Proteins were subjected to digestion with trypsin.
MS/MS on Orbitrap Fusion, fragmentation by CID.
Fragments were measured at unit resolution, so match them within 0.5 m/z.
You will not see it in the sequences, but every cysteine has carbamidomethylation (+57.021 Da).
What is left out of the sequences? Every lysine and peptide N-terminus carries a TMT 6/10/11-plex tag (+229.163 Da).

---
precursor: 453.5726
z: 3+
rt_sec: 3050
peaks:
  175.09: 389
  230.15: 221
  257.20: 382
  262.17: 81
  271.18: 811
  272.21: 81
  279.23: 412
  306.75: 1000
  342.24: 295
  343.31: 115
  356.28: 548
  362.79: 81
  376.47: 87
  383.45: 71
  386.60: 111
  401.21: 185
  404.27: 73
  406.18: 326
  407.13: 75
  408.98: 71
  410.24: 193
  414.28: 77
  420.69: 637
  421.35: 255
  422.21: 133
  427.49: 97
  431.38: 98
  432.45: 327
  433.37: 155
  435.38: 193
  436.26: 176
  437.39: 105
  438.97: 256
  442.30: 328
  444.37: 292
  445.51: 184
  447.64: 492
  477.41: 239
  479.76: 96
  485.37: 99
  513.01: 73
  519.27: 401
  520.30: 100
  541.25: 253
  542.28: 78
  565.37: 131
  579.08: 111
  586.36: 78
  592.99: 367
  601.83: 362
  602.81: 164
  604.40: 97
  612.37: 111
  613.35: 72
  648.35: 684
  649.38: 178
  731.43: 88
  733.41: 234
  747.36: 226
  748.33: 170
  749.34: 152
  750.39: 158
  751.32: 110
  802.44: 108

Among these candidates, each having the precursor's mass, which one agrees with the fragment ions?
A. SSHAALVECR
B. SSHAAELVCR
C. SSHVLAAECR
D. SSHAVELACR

Option: D; peptide: SSHAVELACR.

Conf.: firm
Ion assignments:
  175.09 y(1)
  271.18 b(3)²⁺
  306.75 b(4)²⁺
  356.28 b(5)²⁺
  404.27 b(2)
  406.18 y(3)
  407.13 y(3) 13C
  420.69 b(6)²⁺
  447.64 precursor-H2O³⁺
  477.41 b(7)²⁺
  519.27 y(4)
  520.30 y(4) 13C
  541.25 b(3)
  542.28 b(3) 13C
  592.99 b(9)²⁺
  612.37 b(4)
  648.35 y(5)
  649.38 y(5) 13C
  747.36 y(6)